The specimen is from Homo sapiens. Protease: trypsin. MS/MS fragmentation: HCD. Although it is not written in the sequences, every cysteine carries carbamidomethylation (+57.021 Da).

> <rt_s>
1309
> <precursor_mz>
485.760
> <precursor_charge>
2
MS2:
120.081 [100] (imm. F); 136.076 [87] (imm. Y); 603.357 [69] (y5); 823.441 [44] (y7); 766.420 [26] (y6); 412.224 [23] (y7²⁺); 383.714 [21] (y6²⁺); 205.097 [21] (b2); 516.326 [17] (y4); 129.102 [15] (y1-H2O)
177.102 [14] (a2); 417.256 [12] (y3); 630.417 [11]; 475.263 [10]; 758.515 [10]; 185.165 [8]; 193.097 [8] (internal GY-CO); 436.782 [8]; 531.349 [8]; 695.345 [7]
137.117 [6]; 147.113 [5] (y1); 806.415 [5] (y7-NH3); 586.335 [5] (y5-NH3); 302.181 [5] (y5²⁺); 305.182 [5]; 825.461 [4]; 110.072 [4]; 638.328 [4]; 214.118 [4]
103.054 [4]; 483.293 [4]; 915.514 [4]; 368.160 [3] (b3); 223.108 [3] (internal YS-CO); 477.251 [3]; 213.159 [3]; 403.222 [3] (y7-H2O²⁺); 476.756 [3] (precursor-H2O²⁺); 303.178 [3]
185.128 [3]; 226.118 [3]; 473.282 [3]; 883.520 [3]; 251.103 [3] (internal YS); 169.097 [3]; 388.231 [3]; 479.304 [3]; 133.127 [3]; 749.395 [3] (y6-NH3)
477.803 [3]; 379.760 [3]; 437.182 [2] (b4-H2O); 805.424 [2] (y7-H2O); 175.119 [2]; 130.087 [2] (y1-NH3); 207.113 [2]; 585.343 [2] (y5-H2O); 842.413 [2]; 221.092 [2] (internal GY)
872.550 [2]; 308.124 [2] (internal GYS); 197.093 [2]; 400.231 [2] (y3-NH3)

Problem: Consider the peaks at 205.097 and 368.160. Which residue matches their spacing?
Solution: The gap comes to 163.063. The residue that fits is tyrosine (Y), residue mass 163.063.

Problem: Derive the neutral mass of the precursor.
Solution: 969.505 Da = 2 × (m/z − 1.00728).

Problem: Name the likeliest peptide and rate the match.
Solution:
1. FGYSVNRK (99%)
Another precursor seems to contribute: VNKVIIGTK/2 at m/z 486.32, with b2 214.118, y3 305.182, y5 531.349, y6 630.417, y7 758.515, y8 872.550